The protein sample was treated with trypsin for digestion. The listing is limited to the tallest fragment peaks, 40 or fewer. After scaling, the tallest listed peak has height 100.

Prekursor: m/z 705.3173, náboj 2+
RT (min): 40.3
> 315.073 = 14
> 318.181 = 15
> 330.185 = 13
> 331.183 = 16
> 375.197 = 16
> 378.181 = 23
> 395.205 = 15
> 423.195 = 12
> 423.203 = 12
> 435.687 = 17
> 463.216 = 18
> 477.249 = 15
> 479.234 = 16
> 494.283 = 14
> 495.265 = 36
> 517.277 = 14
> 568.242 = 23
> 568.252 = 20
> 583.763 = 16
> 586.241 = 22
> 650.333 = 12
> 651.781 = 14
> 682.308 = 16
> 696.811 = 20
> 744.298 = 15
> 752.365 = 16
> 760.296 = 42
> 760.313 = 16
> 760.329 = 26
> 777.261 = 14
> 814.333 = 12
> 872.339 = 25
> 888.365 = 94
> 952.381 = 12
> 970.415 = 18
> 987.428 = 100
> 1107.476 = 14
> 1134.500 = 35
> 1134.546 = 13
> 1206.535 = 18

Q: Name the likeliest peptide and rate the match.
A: GFAFVQY[Phospho]VNER
Certainty: almost certain

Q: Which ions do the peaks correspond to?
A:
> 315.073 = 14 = ?
> 318.181 = 15 = internal AFV
> 330.185 = 13 = ?
> 331.183 = 16 = ?
> 375.197 = 16 = ?
> 378.181 = 23 = ?
> 395.205 = 15 = a_4
> 423.195 = 12 = ?
> 423.203 = 12 = b_4
> 435.687 = 17 = y_6-H2O^2
> 463.216 = 18 = ?
> 477.249 = 15 = ?
> 479.234 = 16 = ?
> 494.283 = 14 = ?
> 495.265 = 36 = ?
> 517.277 = 14 = y_4
> 568.242 = 23 = ?
> 568.252 = 20 = ?
> 583.763 = 16 = ?
> 586.241 = 22 = ?
> 650.333 = 12 = b_6
> 651.781 = 14 = ?
> 682.308 = 16 = ?
> 696.811 = 20 = prec-NH3^2
> 744.298 = 15 = ?
> 752.365 = 16 = ?
> 760.296 = 42 = y_5
> 760.313 = 16 = ?
> 760.329 = 26 = ?
> 777.261 = 14 = ?
> 814.333 = 12 = ?
> 872.339 = 25 = ?
> 888.365 = 94 = y_6
> 952.381 = 12 = ?
> 970.415 = 18 = y_7-NH3
> 987.428 = 100 = y_7
> 1107.476 = 14 = ?
> 1134.500 = 35 = y_8
> 1134.546 = 13 = ?
> 1206.535 = 18 = ?

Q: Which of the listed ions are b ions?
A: b4 and b6.